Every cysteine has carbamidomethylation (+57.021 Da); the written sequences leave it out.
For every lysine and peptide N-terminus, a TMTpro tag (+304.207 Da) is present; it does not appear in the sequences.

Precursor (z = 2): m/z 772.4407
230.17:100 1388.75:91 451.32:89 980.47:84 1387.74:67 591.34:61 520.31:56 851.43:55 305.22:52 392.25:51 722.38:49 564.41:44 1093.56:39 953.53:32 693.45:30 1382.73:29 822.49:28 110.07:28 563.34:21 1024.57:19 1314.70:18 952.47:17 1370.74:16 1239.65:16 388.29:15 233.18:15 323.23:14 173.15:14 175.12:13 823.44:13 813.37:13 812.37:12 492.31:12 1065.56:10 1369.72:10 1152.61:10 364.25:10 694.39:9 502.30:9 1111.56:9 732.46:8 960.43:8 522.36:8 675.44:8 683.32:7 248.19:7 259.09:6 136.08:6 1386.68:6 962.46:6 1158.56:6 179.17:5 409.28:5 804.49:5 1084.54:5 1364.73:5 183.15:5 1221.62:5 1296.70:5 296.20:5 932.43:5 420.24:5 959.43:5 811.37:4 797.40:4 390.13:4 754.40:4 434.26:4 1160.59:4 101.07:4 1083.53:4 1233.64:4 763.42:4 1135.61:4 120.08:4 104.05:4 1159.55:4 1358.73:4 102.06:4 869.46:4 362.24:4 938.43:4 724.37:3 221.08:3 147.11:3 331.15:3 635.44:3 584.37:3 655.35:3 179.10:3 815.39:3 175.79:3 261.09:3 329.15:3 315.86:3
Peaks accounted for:
* 101.07 = immonium Q
* 102.06 = immonium E
* 104.05 = immonium M
* 259.09 = internal EE
* 261.09 = internal ME
* 305.22 = whole tag
* 331.15 = internal QAM
* 364.25 = a1
* 390.13 = internal MEE
* 392.25 = b1
* 451.32 = y1
* 492.31 = a2
* 502.30 = b2-H2O
* 520.31 = b2
* 563.34 = a3
* 564.41 = y2
* 591.34 = b3
* 675.44 = y3-H2O
* 693.45 = y3
* 694.39 = a4
* 722.38 = b4
* 804.49 = y4-H2O
* 822.49 = y4
* 823.44 = a5
* 851.43 = b5
* 953.53 = y5
* 962.46 = b6-H2O
* 980.47 = b6
* 1024.57 = y6
* 1065.56 = a7
* 1093.56 = b7
* 1135.61 = y7-NH3
Candidates:
#1 SQAMEELK - 0.99
Mods: only the fixed ones
Chemical formula: C54[13C]14H116N12[15N]4O21S
Mass error: +6.2 ppm
Bonds covered: 7 of 7
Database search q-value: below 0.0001
From protein: RNA polymerase-associated protein RTF1 homolog (Rtf1, A2AQ19)
Position in protein: 284-291
Neutral mass: 1542.867 Da
Order not shown by the fragments: none

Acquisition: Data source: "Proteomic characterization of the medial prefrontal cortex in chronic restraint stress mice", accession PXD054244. The sample under study is from Mus musculus. Recorded for this sample: material: medial prefrontal cortex. Protein digestion was performed with trypsin. Source instrument: Orbitrap Fusion Lumos.